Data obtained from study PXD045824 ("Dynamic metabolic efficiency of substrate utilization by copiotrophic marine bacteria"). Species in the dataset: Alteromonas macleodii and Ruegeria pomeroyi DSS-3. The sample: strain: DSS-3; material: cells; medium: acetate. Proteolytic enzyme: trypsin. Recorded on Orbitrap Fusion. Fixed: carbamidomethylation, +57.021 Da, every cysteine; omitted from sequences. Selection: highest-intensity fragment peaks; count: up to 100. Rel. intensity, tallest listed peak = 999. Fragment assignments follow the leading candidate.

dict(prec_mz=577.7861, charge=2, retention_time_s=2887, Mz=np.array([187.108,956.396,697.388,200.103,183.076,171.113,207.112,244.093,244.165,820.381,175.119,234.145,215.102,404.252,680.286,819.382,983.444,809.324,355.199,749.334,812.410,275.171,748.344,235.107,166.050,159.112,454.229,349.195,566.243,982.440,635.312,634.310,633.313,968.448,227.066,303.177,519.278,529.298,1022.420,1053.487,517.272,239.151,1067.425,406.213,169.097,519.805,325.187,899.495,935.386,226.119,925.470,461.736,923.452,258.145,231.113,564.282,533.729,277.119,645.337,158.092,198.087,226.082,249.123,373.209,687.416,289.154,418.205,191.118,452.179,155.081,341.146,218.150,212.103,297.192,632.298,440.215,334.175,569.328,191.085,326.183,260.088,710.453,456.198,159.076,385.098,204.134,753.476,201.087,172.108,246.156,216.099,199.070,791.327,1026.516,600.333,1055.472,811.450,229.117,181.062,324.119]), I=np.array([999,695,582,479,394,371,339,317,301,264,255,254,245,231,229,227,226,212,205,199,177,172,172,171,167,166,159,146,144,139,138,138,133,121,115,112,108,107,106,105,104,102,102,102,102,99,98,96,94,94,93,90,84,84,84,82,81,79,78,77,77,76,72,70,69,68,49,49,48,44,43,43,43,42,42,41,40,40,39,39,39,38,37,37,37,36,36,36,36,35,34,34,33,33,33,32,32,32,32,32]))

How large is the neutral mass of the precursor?
It comes to 1153.558 Da, via (m/z − 1.00728) × 2.

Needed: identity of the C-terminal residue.
Lysine, symbol K.

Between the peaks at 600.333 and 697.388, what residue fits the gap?
The residue matching the gap of 97.055 is proline (P), residue mass 97.053.

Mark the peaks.
244.165: y2 +PK; 373.209: y3 +E; 529.298: y5 +GV; 600.333: y6 +A; 697.388: y7 +P; 349.195: y7(2+); 812.410: y8 +D; 215.102: b2 +DV; 355.199: y3-H2O; 923.452: y9-NH3; 461.736: y9-H2O(2+); 187.108: a2; 226.119: internal PAG; 325.187: internal PAGV; 341.146: internal QDP; 440.215: internal VQDP; 454.229: internal PAGVE

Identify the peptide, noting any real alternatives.
DVQDPAGVEPK [confident]
Likely co-fragmented peptide: VAYADNDGISK (2+), giving 171.113: b2; 234.145: y2; 334.175: b3; 404.252: y4; 519.278: y5; 748.344: y7; 819.382: y8; 982.440: y9; 1053.487: y10